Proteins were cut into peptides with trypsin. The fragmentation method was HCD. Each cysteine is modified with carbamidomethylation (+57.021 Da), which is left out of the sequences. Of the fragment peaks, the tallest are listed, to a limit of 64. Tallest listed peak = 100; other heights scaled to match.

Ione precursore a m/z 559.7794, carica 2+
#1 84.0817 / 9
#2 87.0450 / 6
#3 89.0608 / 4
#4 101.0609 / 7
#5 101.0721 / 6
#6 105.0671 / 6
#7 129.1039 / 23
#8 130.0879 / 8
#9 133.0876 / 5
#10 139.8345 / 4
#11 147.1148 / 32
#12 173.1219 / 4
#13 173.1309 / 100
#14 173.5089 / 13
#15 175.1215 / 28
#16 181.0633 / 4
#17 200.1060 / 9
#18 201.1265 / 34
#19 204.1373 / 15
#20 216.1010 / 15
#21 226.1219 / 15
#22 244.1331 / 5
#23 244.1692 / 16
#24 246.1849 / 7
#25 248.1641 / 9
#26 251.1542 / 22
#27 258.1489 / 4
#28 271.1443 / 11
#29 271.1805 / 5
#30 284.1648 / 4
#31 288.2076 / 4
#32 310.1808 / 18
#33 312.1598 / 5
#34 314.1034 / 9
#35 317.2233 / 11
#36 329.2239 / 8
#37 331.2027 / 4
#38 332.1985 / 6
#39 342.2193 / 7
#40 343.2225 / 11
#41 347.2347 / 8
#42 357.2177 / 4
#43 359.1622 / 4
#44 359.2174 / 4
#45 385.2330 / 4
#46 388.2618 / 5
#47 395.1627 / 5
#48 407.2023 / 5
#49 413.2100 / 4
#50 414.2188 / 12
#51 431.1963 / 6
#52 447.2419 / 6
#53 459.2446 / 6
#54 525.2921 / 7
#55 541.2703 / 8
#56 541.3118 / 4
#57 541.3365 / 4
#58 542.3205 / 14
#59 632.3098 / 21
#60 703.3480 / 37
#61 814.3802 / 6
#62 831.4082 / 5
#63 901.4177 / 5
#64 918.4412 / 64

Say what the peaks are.
147.1148 y1 | 332.1985 y3 | 632.3098 y6 | 703.3480 y7 | 831.4082 y8 | 918.4412 y9 | 201.1265 b2 | 129.1039 y1-H2O | 130.0879 y1-NH3 | 258.1489 y2-NH3 | 814.3802 y8-NH3 | 407.2023 y8-H2O 2+ | 901.4177 y9-NH3 | 173.1309 a2 | 200.1060 int. QA | 216.1010 int. SQ | 84.0817 immonium K-NH3 | 101.0721 immonium Q

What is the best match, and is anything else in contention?
TVSQAGNEGQK
Conf.: very strong